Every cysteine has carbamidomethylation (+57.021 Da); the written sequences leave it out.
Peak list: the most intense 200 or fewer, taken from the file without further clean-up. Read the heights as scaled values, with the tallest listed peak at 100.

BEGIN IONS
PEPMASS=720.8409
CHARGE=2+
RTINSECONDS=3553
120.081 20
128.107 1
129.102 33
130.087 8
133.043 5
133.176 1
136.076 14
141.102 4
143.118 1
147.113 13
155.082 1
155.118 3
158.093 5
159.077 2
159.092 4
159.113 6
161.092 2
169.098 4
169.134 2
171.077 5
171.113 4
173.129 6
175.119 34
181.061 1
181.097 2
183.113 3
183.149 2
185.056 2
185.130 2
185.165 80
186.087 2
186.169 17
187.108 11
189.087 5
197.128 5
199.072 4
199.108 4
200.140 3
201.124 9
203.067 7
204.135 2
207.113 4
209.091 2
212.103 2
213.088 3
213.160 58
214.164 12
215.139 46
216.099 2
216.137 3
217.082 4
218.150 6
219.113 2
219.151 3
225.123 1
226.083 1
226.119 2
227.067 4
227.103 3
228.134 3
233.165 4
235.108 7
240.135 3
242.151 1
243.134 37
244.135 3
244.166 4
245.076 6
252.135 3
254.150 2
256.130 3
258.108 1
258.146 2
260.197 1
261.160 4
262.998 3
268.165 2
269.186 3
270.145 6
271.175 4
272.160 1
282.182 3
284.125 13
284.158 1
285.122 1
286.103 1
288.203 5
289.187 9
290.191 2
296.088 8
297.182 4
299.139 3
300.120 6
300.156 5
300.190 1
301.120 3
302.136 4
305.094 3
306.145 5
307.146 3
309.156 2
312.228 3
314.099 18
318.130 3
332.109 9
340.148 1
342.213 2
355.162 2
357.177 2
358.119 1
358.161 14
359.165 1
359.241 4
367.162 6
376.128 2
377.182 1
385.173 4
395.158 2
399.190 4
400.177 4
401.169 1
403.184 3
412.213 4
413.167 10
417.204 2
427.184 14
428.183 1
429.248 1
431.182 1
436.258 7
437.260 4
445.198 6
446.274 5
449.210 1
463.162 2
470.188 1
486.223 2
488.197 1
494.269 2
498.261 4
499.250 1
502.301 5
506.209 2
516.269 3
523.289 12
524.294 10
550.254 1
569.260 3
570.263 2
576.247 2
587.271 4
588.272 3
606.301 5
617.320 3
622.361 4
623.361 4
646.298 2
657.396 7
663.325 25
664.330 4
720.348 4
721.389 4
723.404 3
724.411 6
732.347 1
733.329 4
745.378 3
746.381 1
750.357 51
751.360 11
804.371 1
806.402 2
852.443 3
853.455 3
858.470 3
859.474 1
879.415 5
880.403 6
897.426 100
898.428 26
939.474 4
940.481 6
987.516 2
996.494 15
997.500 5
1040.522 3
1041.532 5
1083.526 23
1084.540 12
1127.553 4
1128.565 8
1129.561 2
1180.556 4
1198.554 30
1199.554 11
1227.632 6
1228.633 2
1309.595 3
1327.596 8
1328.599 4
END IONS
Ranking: {"IEDSVFSGCSALR": "99%"}
Mods: only the fixed ones; Calculated mass: 1439.6715 Da; Error: -2.9 ppm; Taxon: Treponema denticola; Measured neutral mass: 1439.667 Da; Order taken from the database: none
Ions assigned:
| m/z | ion |
|---|---|
| 120.081 | imm(F) |
| 133.043 | imm(C(cam)) |
| 158.093 | y1-17 |
| 159.077 | internal SA |
| 159.113 | internal SV-28 |
| 169.098 | internal SV-18 |
| 175.119 | y1 |
| 185.056 | internal DS-18 |
| 185.130 | internal AL |
| 187.108 | internal SV |
| 203.067 | internal DS |
| 207.113 | internal FS-28 |
| 215.139 | a2 |
| 217.082 | internal ED-28 |
| 225.123 | b2-18 |
| 227.067 | internal ED-18 |
| 235.108 | internal FS |
| 243.134 | b2 |
| 244.135 | b2 isotope |
| 245.076 | internal ED |
| 254.150 | internal SAL-18 |
| 271.175 | y2-17 |
| 272.160 | internal SAL |
| 284.125 | internal DSV-18 |
| 288.203 | y2 |
| 302.136 | internal DSV |
| 305.094 | internal SGC |
| 314.099 | internal EDS-18 |
| 332.109 | internal EDS |
| 340.148 | b3-18 |
| 342.213 | y3-17 |
| 358.161 | b3 |
| 359.165 | b3 isotope |
| 359.241 | y3 |
| 376.128 | internal GCSA |
| 427.184 | b4-18 |
| 428.183 | b4-18 isotope |
| 429.248 | y4-17 |
| 445.198 | b4 |
| 446.274 | y4 |
| 606.301 | y5 |
| 646.298 | y6-17 |
| 663.325 | y6 |
| 664.330 | y6 isotope |
| 732.347 | y7-18 |
| 733.329 | y7-17 |
| 750.357 | y7 |
| 751.360 | y7 isotope |
| 879.415 | y8-18 |
| 880.403 | y8-17 |
| 897.426 | y8 |
| 898.428 | y8 isotope |
| 996.494 | y9 |
| 997.500 | y9 isotope |
| 1083.526 | y10 |
| 1198.554 | y11 |
| 1199.554 | y11 isotope |
| 1309.595 | y12-18 |
| 1327.596 | y12 |
| 1328.599 | y12 isotope |

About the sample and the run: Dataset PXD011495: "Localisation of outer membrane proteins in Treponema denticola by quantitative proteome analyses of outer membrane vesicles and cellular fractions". The material is from Treponema denticola ATCC 35405. The proteins had been digested by trypsin. Fragmentation was carried out by HCD, with Q Exactive as the instrument.